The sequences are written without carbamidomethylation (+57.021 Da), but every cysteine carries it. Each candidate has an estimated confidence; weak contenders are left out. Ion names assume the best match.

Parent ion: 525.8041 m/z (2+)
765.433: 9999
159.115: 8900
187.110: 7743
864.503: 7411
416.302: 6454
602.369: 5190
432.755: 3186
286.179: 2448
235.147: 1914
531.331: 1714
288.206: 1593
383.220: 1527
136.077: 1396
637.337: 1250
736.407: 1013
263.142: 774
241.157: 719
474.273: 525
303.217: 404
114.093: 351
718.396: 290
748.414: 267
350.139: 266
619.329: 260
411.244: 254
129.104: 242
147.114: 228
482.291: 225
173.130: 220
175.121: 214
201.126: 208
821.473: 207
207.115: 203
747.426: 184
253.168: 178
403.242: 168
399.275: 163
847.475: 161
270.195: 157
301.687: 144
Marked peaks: 147.114 = y1 +K, 303.217 = y2 +R, 416.302 = y3 +I, 531.331 = y4 +D, 602.369 = y5 +A, 301.687 = y5^2, 765.433 = y6 +Y, 383.220 = y6^2, 864.503 = y7 +V, 432.755 = y7^2, 482.291 = y8^2 +V, 187.110 = b2 +SV, 286.179 = b3 +V, 129.104 = y1-H2O, 399.275 = y3-NH3, 747.426 = y6-H2O, 748.414 = y6-NH3, 847.475 = y7-NH3, 159.115 = a2, 235.147 = int(VY-CO), 263.142 = int(VY), 270.195 = int(IR), 350.139 = int(YAD), 136.077 = Imm-Y
Proposed peptide: SVVYADIRK
How sure: secure
Alternatives: none in contention
Elemental formula: C47H79N13O14
Precursor error: +6.4 ppm
Explained intensity: 89%
Taxon: Homo sapiens
Observed mass: 1049.594 Da
Residues whose order the peaks leave open: none

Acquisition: Organism of origin: Homo sapiens. Fragmentation: HCD.